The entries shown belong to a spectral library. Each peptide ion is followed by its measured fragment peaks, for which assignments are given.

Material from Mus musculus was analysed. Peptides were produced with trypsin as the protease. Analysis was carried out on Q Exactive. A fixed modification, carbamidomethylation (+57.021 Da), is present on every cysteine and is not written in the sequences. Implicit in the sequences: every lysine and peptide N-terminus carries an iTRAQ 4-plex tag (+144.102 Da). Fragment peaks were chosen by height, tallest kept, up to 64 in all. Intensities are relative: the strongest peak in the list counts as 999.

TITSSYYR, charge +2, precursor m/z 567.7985
136.076	258	immonium Y
145.108	138	whole tag
158.092	82	y1-NH3
159.091	17	?
175.119	329	y1
187.144	43	int(IT-CO)
202.130	18	?
206.092	55	?
215.139	48	int(IT)
218.161	245	a1
223.108	18	?
228.146	34	?
246.157	274	b1
258.108	31	?
258.193	22	?
278.149	20	?
291.215	40	?
299.139	43	int(YY-CO)
316.186	21	?
320.124	32	int(SSY-H2O)
321.155	186	y2-NH3
327.133	25	int(YY)
331.246	33	a2
338.133	20	int(SSY)
338.182	43	y2
359.241	62	b2
393.176	17	?
411.186	20	?
416.263	51	?
421.172	32	?
442.278	51	b3-H2O
454.230	28	?
460.288	41	b3
484.219	73	y3-NH3
501.245	34	y3
511.300	24	?
529.310	37	b4-H2O
545.787	30	?
547.321	35	b4
558.793	24	prec-H2O^2+
571.250	24	y4-NH3
588.278	58	y4
598.332	67	?
616.342	123	b5-H2O
617.292	17	?
634.353	46	b5
658.282	20	y5-NH3
675.310	166	y5
732.329	33	?
758.347	28	y6-H2O
759.331	36	y6-NH3
769.425	22	?
776.358	364	y6
779.405	50	b6-H2O
871.433	29	y7-H2O
876.455	23	?
889.442	392	y7
946.463	141	?
960.475	17	b7
972.478	108	?
989.539	51	?
990.488	999	?
1000.474	17	?
1001.480	23	?
Est. probability: 99%

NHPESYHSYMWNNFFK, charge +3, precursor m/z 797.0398
110.071	910	immonium H
120.081	186	immonium F
130.065	58	?
136.076	285	immonium Y
145.108	391	whole tag
159.092	207	immonium W
175.119	152	?
218.161	76	?
225.098	93	int(HS)
227.102	63	int(PE)
228.182	82	?
229.093	64	int(NN)
235.082	60	?
235.119	59	int(HP)
246.156	195	?
259.152	298	b1
291.215	628	y1
292.145	127	?
296.124	60	int(PES-H2O)
301.130	114	int(YH)
314.134	77	int(PES)
346.149	64	?
368.216	128	a2
388.161	59	int(SYH)
393.225	343	?
396.211	340	b2
405.221	142	?
419.214	136	?
422.255	55	?
430.242	73	?
438.283	420	y2
442.278	61	?
454.733	98	?
463.242	231	?
470.273	346	?
491.236	189	?
505.234	132	b7^2+
528.294	494	?
534.272	373	?
539.745	332	b8-H2O^2+
548.750	190	b8^2+
556.289	999	?
585.352	191	y3
586.260	78	?
596.246	63	?
621.278	83	b9-H2O^2+
622.304	72	b4
641.377	186	?
665.349	65	?
669.374	358	?
682.363	63	y4-NH3
686.397	115	?
691.330	210	b5-H2O
693.282	95	?
699.395	120	y4
732.406	173	?
779.381	58	?
813.439	144	y5
844.406	101	a6
854.391	232	b6-H2O
872.404	131	b6
999.520	139	y6
1081.504	64	?
1130.555	59	y7
Est. probability: 99%